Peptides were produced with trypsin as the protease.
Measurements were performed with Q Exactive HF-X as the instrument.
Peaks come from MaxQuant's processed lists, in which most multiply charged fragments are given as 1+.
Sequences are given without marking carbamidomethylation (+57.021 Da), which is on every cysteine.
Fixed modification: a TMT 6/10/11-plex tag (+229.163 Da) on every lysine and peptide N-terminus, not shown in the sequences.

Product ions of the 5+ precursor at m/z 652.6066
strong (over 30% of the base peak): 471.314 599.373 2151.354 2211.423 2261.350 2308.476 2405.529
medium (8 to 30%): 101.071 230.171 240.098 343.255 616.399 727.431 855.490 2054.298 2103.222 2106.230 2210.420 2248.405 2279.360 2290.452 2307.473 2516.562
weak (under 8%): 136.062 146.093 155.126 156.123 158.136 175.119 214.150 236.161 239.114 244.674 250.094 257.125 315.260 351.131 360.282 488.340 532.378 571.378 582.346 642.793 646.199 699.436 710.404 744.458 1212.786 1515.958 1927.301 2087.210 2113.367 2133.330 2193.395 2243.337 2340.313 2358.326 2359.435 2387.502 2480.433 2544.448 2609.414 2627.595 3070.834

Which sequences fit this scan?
{"IQQQQPPPGEKKPKPEKR": "very strong, 99%"}

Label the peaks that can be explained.
  101.071 Imm-Q
  175.119 y(1)+
  230.171 whole tag
  315.260 a(1)+
  343.255 b(1)+
  471.314 b(2)+
  532.378 y(2)+
  571.378 a(3)+
  582.346 b(3)-NH3+
  599.373 b(3)+
  699.436 a(4)+
  710.404 b(4)-NH3+
  727.431 b(4)+
  855.490 b(5)+
  1212.786 y(6)+
  1927.301 y(8)+
  2113.367 y(10)+
  2193.395 y(11)-NH3+
  2210.420 y(11)+
  2290.452 y(12)-NH3+
  2307.473 y(12)+
  2387.502 y(13)-NH3+

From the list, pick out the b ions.
b1, b2, b3, b4 and b5.

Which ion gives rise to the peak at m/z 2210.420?
At m/z 2210.420 the ion is y(11)+, which denotes the last 11 residues (PGEKKPKPEKR), charge 1+.

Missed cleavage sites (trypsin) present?
The peptide has 2, after K11 and K17.